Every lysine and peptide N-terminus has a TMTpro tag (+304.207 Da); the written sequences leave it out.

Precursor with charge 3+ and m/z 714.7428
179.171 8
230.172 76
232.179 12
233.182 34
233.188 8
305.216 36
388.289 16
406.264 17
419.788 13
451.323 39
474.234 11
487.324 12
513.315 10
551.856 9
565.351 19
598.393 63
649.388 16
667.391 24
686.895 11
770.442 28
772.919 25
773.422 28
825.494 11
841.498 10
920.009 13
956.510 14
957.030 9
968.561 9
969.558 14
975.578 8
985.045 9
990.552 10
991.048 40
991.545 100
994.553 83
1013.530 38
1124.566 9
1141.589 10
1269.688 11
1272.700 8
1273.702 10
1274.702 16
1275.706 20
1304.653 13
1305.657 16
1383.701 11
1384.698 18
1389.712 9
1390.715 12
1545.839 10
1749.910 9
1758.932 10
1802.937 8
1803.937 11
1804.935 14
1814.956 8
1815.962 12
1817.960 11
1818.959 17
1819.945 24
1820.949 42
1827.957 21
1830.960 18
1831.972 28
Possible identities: {"TKYQGGEGDFK": "99%"}
Mods: only the fixed ones; Molecular formula: C78[13C]21H155N17[15N]6O28; Calculated mass: 2141.1939 Da; Precursor error: +5.9 ppm; Bonds covered: 8 of 10; Protein: Claudin-10 (Cldn10, Q9Z0S6); Location: 207-217; Protein's organism: Mus musculus; Measured neutral mass: 2141.207 Da
Peaks accounted for: 305.216 = intact tag, 406.264 = b1, 419.788 = b2^2+, 451.323 = y1, 565.351 = b4^2+, 598.393 = y2, 686.895 = b7^2+, 770.442 = y4, 772.919 = b9^2+, 773.422 = b9^2+ isotope, 956.510 = y6, 1013.530 = y7, 1124.566 = y8-NH3, 1141.589 = y8, 1304.653 = y9, 1305.657 = y9 isotope

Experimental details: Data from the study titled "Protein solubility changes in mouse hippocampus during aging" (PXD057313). Sample origin: Mus musculus. Recorded for this sample: run type: fraction series; material: hippocampus; fraction: 6. Cleaved with trypsin. Run on Orbitrap Exploris 480, fragmented with HCD.